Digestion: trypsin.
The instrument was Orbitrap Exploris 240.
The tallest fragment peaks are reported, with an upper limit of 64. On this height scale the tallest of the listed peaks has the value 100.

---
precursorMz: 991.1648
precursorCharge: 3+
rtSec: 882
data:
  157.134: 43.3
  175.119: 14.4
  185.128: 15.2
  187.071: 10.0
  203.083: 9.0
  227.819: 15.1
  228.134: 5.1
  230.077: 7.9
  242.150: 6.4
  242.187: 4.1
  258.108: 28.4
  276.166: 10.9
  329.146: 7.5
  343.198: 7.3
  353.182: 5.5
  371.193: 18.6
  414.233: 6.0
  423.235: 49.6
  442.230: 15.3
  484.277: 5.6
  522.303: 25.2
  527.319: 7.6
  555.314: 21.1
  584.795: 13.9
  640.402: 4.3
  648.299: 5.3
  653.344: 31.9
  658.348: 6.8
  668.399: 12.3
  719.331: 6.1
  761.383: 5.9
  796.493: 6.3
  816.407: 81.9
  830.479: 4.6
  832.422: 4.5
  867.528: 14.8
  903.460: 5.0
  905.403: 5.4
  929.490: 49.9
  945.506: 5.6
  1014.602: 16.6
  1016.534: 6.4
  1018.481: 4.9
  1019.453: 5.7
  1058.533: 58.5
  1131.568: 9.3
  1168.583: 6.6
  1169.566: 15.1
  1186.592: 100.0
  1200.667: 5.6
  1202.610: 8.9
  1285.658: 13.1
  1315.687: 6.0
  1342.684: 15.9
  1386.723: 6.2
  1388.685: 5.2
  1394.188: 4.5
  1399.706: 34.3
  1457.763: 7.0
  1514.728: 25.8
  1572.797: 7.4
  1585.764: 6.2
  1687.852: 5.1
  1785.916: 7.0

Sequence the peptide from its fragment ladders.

Precursor at m/z 991.1648 and 3+, hence neutral mass 2970.473 Da.

y fragments, read from the C-terminus, starting with one water and one proton (19.018):
y1 175.119: +156.101 = R
y2 276.166: +101.047 = T
y3 423.235: +147.069 = F
y4 522.303: +99.068 = V
y5 653.344: +131.041 = M
y6 816.407: +163.063 = Y
y7 929.490: +113.083 = L/I
y8 1058.533: +129.043 = E
y9 1186.592: +128.059 = Q
y10 1285.658: +99.066 = V
y11 1342.684: +57.026 = G
y12 1399.706: +57.022 = G
y13 1514.728: +115.022 = D
y14 1585.764: +71.036 = A
MH+ exceeds the last y ion by 1385.72, corresponding to a stretch that the mass alone does not identify

Start at 1.007 (a proton) and follow the b series from the N-terminus:
b2 185.128: +184.121 = a gap (could be A + L/I, in either order)
b3 242.150: +57.022 = G
b4 371.193: +129.043 = E
b5 442.230: +71.037 = A
b6 555.314: +113.084 = L/I
b7 668.399: +113.085 = L/I
b8 796.493: +128.094 = K
b9 867.528: +71.035 = A
b10 1014.602: +147.074 = F
b? 1200.667: +186.065 = a gap (could be W, or A + D, or E + G, in either order)
b? 1315.687: +115.020 = D
b? 1386.723: +71.036 = A
b? 1457.763: +71.040 = A
b? 1572.797: +115.034 = D
b? 1785.916: +213.119 = a gap (could be G + R, or N + V, in either order)

So far the sequence reads <184.121>GEALLKAF<186.065>DAADGGVQELYMVFTR, with masses in place of the unread parts. Each L may be isoleucine.

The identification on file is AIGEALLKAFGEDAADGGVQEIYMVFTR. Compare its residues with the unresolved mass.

AI weighs 184.121, for the gap of 184.121.
GE weighs 186.064, for the gap of 186.065.
The peptide's calculated mass is 2970.480 Da.

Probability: 99%
Interpreted peaks: 157.134 = a2 | 175.119 = y1 | 185.128 = b2 | 187.071 = int(GE) | 228.134 = int(VQ) | 230.077 = int(DGG) | 242.150 = b3 | 242.187 = int(LK) | 258.108 = int(QE) | 276.166 = y2 | 329.146 = int(DGGV) | 343.198 = a4 | 353.182 = b4-H2O | 371.193 = b4 | 414.233 = a5 | 423.235 = y3 | 442.230 = b5 | 522.303 = y4 | 527.319 = a6 | 555.314 = b6 | 584.795 = y9-H2O^2+ | 640.402 = a7 | 653.344 = y5 | 658.348 = b13^2+ | 668.399 = b7 | 796.493 = b8 | 816.407 = y6 | 867.528 = b9 | 929.490 = y7 | 1014.602 = b10 | 1058.533 = y8 | 1168.583 = y9-H2O | 1169.566 = y9-NH3 | 1186.592 = y9 | 1200.667 = b12 | 1285.658 = y10 | 1315.687 = b13 | 1342.684 = y11 | 1386.723 = b14 | 1394.188 = y26^2+ | 1399.706 = y12 | 1457.763 = b15 | 1514.728 = y13 | 1572.797 = b16 | 1585.764 = y14 | 1785.916 = b19